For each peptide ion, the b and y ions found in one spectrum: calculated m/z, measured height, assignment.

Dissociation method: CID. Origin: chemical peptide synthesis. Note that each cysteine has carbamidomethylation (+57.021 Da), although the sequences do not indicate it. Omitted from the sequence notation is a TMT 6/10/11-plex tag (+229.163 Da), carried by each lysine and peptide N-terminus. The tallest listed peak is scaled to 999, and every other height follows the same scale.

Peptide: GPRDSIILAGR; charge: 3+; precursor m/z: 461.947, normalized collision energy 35
175.119 135 y1
232.140 45 y2
265.176 11 y5 2+
270.676 258 b3 2+
287.192 135 b1
303.178 258 y3
328.190 999 b4 2+
371.706 247 b5 2+
384.244 45 b2
416.262 618 y4
428.248 213 b6 2+
484.790 348 b7 2+
500.799 22 y9 2+
529.346 674 y5
541.332 842 b8 2+
549.325 90 y10 2+
576.851 561 b9 2+
605.361 471 b10 2+
642.430 180 y6
655.372 11 b4
729.462 382 y7
844.489 112 y8
855.489 45 b6
968.573 56 b7

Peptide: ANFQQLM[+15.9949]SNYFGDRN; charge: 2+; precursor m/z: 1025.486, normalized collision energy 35
415.250 143 b2
562.319 285 b3
608.279 143 y5
690.377 428 b4
771.342 143 y6
818.436 571 b5
885.385 143 y7
931.520 571 b6
959.459 999 b14 2+
972.417 571 y8
1078.555 285 b7
1119.452 285 y9
1232.536 143 y10
1279.630 285 b9
1761.810 428 b13

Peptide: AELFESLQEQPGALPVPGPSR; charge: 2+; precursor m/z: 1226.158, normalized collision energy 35
416.225 10 y4
430.250 130 b2
513.278 500 y5
543.334 160 b3
612.346 20 y6
690.402 190 b4
709.399 569 y7
819.445 320 b5
822.483 240 y8
893.520 40 y9
906.477 250 b6
950.542 80 y10
1019.561 180 b7
1047.595 999 y11
1147.620 350 b8
1175.653 350 y12
1276.662 370 b9
1304.696 250 y13
1404.721 859 b10
1432.754 230 y14
1501.774 20 b11
1545.838 120 y15
1558.795 50 b12
1629.832 190 b13
1632.870 340 y16
1742.916 390 b14
1761.913 140 y17
1839.969 20 b15
1908.981 150 y18
1939.037 330 b16

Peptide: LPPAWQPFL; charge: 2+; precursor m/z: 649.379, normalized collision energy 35
279.170 30 y2
343.254 90 b1
376.223 619 y3
504.282 100 y4
608.397 60 b4
690.361 20 y5
794.476 140 b5
922.535 999 b6
955.504 110 y8

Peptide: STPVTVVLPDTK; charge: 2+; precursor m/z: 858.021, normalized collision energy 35
317.202 90 b1
376.276 80 y1
418.250 230 b2
477.323 959 y2
592.350 40 y3
614.371 170 b4
689.403 999 y4
715.419 210 b5
802.487 460 y5
814.487 330 b6
901.556 350 y6
913.556 589 b7
1000.624 130 y7
1026.640 809 b8
1101.672 210 y8
1200.740 40 y9
1238.719 609 b10
1297.793 470 y10
1339.767 20 b11
1398.841 60 y11

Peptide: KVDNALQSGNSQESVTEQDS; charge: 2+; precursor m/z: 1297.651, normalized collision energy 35
579.226 20 y5
587.428 110 b1
678.294 20 y6
686.497 80 b2
743.425 50 b10 2+
765.326 20 y7
786.941 40 b11 2+
801.523 609 b3
850.970 110 b12 2+
894.369 20 y8
915.566 390 b4
959.008 340 b14 2+
986.604 190 b5
1008.542 270 b15 2+
1022.427 20 y9
1059.066 180 b16 2+
1099.688 310 b6
1109.459 40 y10
1123.587 280 b17 2+
1187.616 300 b18 2+
1223.502 20 y11
1227.746 470 b7
1245.130 999 b19 2+
1280.524 30 y12
1314.778 80 b8
1367.556 40 y13
1371.800 50 b9
1485.843 140 b10
1495.614 30 y14
1572.875 70 b11
1608.698 20 y15
1700.933 70 b12
1793.778 70 y17
1829.976 110 b13
1917.008 20 b14

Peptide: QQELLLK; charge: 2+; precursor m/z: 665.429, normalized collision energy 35
358.229 619 b1
376.276 979 y1
486.287 380 b2
489.360 919 y2
602.444 629 y3
615.330 979 b3
715.528 909 y4
728.414 659 b4
841.498 999 b5
844.570 460 y5
954.582 909 b6
972.629 859 y6

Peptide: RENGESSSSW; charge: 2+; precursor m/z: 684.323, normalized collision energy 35
205.097 75 y1
292.129 125 y2
379.161 62 y3
386.271 100 b1
408.214 325 b5 2+
451.730 125 b6 2+
466.193 212 y4
495.246 125 b7 2+
515.314 162 b2
538.762 375 b8 2+
553.225 250 y5
582.278 999 b9 2+
629.357 75 b3
739.289 25 y7
815.421 200 b5
853.332 37 y8
902.453 87 b6
982.375 25 y9
989.485 62 b7
1076.517 112 b8
1163.549 125 b9

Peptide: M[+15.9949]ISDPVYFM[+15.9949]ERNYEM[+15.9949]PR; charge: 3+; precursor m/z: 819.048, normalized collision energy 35
692.349 999 b4
784.337 400 y11 2+
882.398 999 y13 2+
1018.968 200 b14 2+

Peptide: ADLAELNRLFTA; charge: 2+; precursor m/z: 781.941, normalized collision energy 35
301.207 120 b1
416.234 999 b2
517.785 10 y9 2+
529.318 270 b3
556.817 529 b8 2+
574.327 30 y10 2+
600.355 340 b4
607.356 90 y5
613.359 170 b9 2+
631.841 20 y11 2+
686.893 899 b10 2+
721.399 120 y6
729.398 759 b5
737.417 430 b11 2+
834.483 519 y7
842.482 290 b6
956.525 170 b7
963.526 200 y8
1034.563 360 y9
1112.626 40 b8
1147.647 939 y10
1225.710 30 b9
1262.674 250 y11
1372.779 30 b10

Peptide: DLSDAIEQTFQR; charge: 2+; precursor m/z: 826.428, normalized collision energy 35
345.197 220 b1
450.246 30 y3
458.281 100 b2
545.313 80 b3
551.294 60 y4
554.275 10 y9 2+
654.333 20 y11 2+
660.340 929 b4
679.352 320 y5
731.377 280 b5
808.395 260 y6
844.461 240 b6
921.479 140 y7
973.504 350 b7
992.516 999 y8
1101.562 120 b8
1107.543 80 y9
1194.575 170 y10
1202.610 50 b9
1307.659 180 y11
1349.679 30 b10
1477.737 80 b11

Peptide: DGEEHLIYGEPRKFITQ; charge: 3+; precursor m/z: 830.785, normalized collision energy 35
248.124 32 y2
345.197 311 b1
399.185 633 b5 2+
402.219 43 b2
455.727 365 b6 2+
511.321 11 y6 2+
512.269 140 b7 2+
531.261 301 b3
559.848 999 y7 2+
593.801 32 b8 2+
622.311 54 b9 2+
624.369 21 y8 2+
652.880 172 y9 2+
660.304 537 b4
686.833 86 b10 2+
734.411 236 y10 2+
735.359 129 b11 2+
790.954 161 y11 2+
797.363 355 b5
813.410 97 b12 2+
847.496 183 y12 2+
865.534 118 y5
910.447 311 b6
916.025 601 y13 2+
980.546 322 y14 2+
992.039 43 b13 2+
1021.636 32 y6
1023.531 247 b7
1045.068 107 y15 2+
1065.573 311 b14 2+
1073.578 795 y16 2+
1118.688 204 y7
1122.115 107 b15 2+
1172.639 97 b16 2+
1186.594 107 b8
1243.616 54 b9
1247.731 21 y8
1304.752 118 y9
1372.658 451 b10
1467.816 140 y10
1469.711 32 b11
1580.900 54 y11
1693.984 11 y12